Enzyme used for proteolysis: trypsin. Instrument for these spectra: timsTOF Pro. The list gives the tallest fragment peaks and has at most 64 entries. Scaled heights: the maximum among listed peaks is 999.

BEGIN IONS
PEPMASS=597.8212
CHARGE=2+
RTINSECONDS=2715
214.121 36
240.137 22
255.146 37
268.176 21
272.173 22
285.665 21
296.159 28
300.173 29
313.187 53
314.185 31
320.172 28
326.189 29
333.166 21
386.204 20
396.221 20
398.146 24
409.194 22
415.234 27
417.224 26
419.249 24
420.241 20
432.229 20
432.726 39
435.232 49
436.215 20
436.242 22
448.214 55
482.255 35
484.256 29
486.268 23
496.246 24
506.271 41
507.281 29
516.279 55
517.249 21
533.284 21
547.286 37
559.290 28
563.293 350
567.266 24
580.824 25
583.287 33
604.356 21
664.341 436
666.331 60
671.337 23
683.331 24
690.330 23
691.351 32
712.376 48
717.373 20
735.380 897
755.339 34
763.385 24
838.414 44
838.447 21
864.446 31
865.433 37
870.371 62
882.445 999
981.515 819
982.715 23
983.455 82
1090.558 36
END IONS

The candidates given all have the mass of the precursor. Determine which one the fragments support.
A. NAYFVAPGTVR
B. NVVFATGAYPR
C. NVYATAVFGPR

NVVFATGAYPR, option B.

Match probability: 0.99
Peak identities:
b(2): 214.121
y(2)-NH3: 255.146
y(2): 272.173
b(3)-NH3: 296.159
b(3): 313.187
y(3)-H2O: 417.224
y(8)-H2O 2+: 432.726
y(3): 435.232
y(9)-H2O 2+: 482.255
y(4): 506.271
y(5): 563.293
y(6): 664.341
y(7)-H2O: 717.373
y(7): 735.380
y(8)-H2O: 864.446
y(8): 882.445
y(9): 981.515